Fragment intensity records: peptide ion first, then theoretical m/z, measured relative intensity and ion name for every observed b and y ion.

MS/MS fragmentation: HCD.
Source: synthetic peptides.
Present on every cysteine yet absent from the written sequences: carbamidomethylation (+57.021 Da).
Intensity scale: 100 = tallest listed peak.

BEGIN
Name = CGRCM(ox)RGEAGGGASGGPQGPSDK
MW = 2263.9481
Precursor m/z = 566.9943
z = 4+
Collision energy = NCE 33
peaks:
1) '929.432': 8.0 [y10]
2) '910.373': 3.4 [b19++]
3) '842.400': 18.8 [y9]
4) '785.379': 12.4 [y8]
5) '769.306': 100.0 [b16++]
6) '740.796': 24.4 [b15++]
7) '728.357': 43.3 [y7]
8) '712.285': 15.2 [b14++]
9) '668.769': 60.2 [b13++]
10) '633.250': 63.9 [b12++]
11) '631.305': 13.8 [y6]
12) '604.740': 12.6 [b11++]
13) '576.229': 4.6 [b10++]
14) '503.246': 73.8 [y5]
15) '475.192': 3.3 [b14+++]
16) '465.220': 5.5 [y10++]
17) '446.225': 23.8 [y4]
18) '422.503': 5.7 [b12+++]
19) '421.704': 3.4 [y9++]
20) '393.193': 15.6 [y8++]
21) '364.682': 67.5 [y7++]
22) '349.172': 4.7 [y3]
23) '262.140': 8.3 [y2]
24) '252.127': 3.6 [y5++]
25) '147.113': 4.5 [y1]
END

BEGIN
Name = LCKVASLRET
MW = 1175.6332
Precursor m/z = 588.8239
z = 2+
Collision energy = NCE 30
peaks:
1) '903.526': 61.4 [y8]
2) '775.431': 82.8 [y7]
3) '772.439': 1.0 [b7]
4) '676.362': 100.0 [y6]
5) '659.354': 1.7 [b6]
6) '605.325': 27.5 [y5]
7) '572.323': 7.6 [b5]
8) '532.282': 65.1 [y9++]
9) '529.295': 6.5 [b9++]
10) '518.293': 6.2 [y4]
11) '501.285': 34.0 [b4]
12) '464.773': 4.5 [b8++]
13) '452.267': 49.8 [y8++]
14) '405.209': 6.5 [y3]
15) '402.217': 16.7 [b3]
16) '274.122': 68.1 [b2]
END

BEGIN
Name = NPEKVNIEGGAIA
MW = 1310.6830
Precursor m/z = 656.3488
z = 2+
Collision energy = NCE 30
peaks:
1) '1109.559': 100.0 [b11]
2) '1038.521': 16.0 [b10]
3) '981.500': 4.7 [b9]
4) '924.479': 13.9 [b8]
5) '795.436': 17.2 [b7]
6) '682.352': 9.8 [b6]
7) '611.825': 2.7 [b12++]
8) '599.327': 9.7 [y12++]
9) '568.309': 12.4 [b5]
10) '555.283': 55.3 [b11++]
11) '519.764': 54.3 [b10++]
12) '517.262': 3.3 [y6]
13) '491.254': 8.8 [b9++]
14) '469.241': 7.0 [b4]
15) '462.743': 10.3 [b8++]
16) '398.222': 3.0 [b7++]
17) '388.219': 3.1 [y5]
18) '341.146': 9.4 [b3]
19) '212.103': 13.5 [b2]
20) '203.139': 62.0 [y2]
END

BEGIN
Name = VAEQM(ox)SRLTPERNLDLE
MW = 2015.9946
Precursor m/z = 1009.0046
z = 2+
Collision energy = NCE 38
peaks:
1) '1199.627': 40.2 [y10]
2) '1086.543': 34.1 [y9]
3) '1032.514': 14.1 [b9]
4) '985.495': 100.0 [y8]
5) '959.470': 5.5 [y16++]
6) '888.442': 5.1 [y7]
7) '878.936': 35.3 [b15++]
8) '859.431': 5.4 [y14++]
9) '759.400': 45.2 [y6]
10) '721.884': 43.3 [y12++]
11) '707.859': 6.2 [b12++]
12) '678.367': 43.6 [y11++]
13) '466.237': 4.9 [b8++]
14) '428.214': 12.5 [b4]
15) '300.155': 30.5 [b3]
16) '261.145': 20.8 [y2]
17) '171.113': 60.1 [b2]
18) '148.060': 14.6 [y1]
END

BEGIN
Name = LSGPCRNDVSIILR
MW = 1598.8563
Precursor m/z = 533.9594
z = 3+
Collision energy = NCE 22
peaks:
1) '1086.500': 0.8 [b10]
2) '999.468': 2.2 [b9]
3) '929.541': 0.4 [y8]
4) '900.399': 3.6 [b8]
5) '815.499': 1.1 [y7]
6) '785.372': 0.4 [b7]
7) '743.893': 74.0 [y13++]
8) '700.377': 100.0 [y12++]
9) '671.867': 16.5 [y11++]
10) '671.329': 0.6 [b6]
11) '656.838': 0.9 [b12++]
12) '623.340': 2.1 [y10++]
13) '601.403': 56.4 [y5]
14) '600.296': 2.3 [b11++]
15) '543.753': 7.3 [b10++]
16) '543.325': 3.2 [y9++]
17) '514.371': 10.4 [y4]
18) '500.237': 25.7 [b9++]
19) '450.703': 16.9 [b8++]
20) '401.287': 11.5 [y3]
21) '393.190': 0.8 [b7++]
22) '350.739': 1.5 [y6++]
23) '336.168': 0.6 [b6++]
24) '301.205': 3.0 [y5++]
25) '288.203': 2.7 [y2]
26) '258.145': 1.4 [b3]
27) '257.689': 1.5 [y4++]
28) '201.123': 21.8 [b2]
END

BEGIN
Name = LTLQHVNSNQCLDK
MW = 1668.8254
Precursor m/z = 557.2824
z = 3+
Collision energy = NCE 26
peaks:
1) '1077.499': 4.0 [y9]
2) '978.431': 9.3 [y8]
3) '864.388': 7.1 [y7]
4) '778.878': 87.7 [y13++]
5) '728.354': 100.0 [y12++]
6) '704.854': 12.5 [b12++]
7) '671.812': 2.4 [y11++]
8) '663.313': 18.3 [y5]
9) '607.783': 20.8 [y10++]
10) '535.254': 3.9 [y4]
11) '262.140': 3.2 [y2]
12) '215.139': 30.8 [b2]
13) '147.113': 11.8 [y1]
END

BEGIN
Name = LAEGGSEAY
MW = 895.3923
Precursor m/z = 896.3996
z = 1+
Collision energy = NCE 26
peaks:
1) '783.316': 7.8 [y8]
2) '715.326': 100.0 [b8]
3) '712.278': 41.0 [y7]
4) '644.289': 74.0 [b7]
5) '583.236': 26.0 [y6]
6) '526.214': 5.7 [y5]
7) '515.246': 34.4 [b6]
8) '469.193': 4.5 [y4]
9) '428.214': 12.3 [b5]
10) '382.161': 3.4 [y3]
11) '371.193': 6.6 [b4]
12) '314.171': 9.5 [b3]
13) '253.118': 7.4 [y2]
14) '185.128': 8.8 [b2]
15) '182.081': 3.0 [y1]
END

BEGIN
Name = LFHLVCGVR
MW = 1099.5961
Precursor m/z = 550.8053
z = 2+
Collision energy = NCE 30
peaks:
1) '987.519': 3.8 [y8]
2) '840.451': 27.2 [y7]
3) '827.423': 1.0 [b7]
4) '770.402': 1.3 [b6]
5) '703.392': 51.5 [y6]
6) '610.371': 1.7 [b5]
7) '590.308': 41.8 [y5]
8) '511.303': 7.6 [b4]
9) '494.263': 19.2 [y8++]
10) '491.239': 13.3 [y4]
11) '420.729': 100.0 [y7++]
12) '398.219': 29.7 [b3]
13) '331.209': 3.0 [y3]
14) '261.160': 3.7 [b2]
15) '175.119': 9.7 [y1]
END

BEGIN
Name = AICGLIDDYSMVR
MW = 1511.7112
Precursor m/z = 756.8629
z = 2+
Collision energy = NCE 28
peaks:
1) '1328.597': 32.2 [y11]
2) '1168.567': 60.8 [y10]
3) '1111.545': 17.0 [y9]
4) '998.461': 100.0 [y8]
5) '885.377': 90.3 [y7]
6) '770.350': 22.1 [y6]
7) '664.802': 35.0 [y11++]
8) '655.323': 23.2 [y5]
9) '628.349': 5.1 [b6]
10) '515.265': 24.5 [b5]
11) '492.260': 9.0 [y4]
12) '402.181': 30.9 [b4]
13) '345.159': 11.7 [b3]
14) '185.128': 10.2 [b2]
15) '175.119': 16.0 [y1]
END

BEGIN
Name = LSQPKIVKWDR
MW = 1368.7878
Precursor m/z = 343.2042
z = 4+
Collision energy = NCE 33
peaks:
1) '944.568': 18.6 [y7]
2) '816.473': 93.0 [y6]
3) '703.389': 88.3 [y5]
4) '604.320': 62.9 [y4]
5) '554.330': 4.8 [b5]
6) '521.314': 36.0 [y8++]
7) '476.225': 85.2 [y3]
8) '472.787': 22.6 [y7++]
9) '408.740': 5.2 [y6++]
10) '352.198': 4.8 [y5++]
11) '302.664': 4.6 [y4++]
12) '290.146': 21.8 [y2]
13) '175.119': 100.0 [y1]
END

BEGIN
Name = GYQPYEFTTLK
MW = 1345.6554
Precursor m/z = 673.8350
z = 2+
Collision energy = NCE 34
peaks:
1) '1126.578': 0.8 [y9]
2) '998.519': 100.0 [y8]
3) '901.467': 17.5 [y7]
4) '738.403': 17.5 [y6]
5) '609.361': 25.3 [y5]
6) '499.763': 7.5 [y8++]
7) '462.292': 20.8 [y4]
8) '451.237': 0.7 [y7++]
9) '446.203': 2.2 [b4]
10) '361.245': 13.4 [y3]
11) '349.151': 6.6 [b3]
12) '260.197': 7.9 [y2]
13) '221.092': 33.4 [b2]
14) '147.113': 11.2 [y1]
END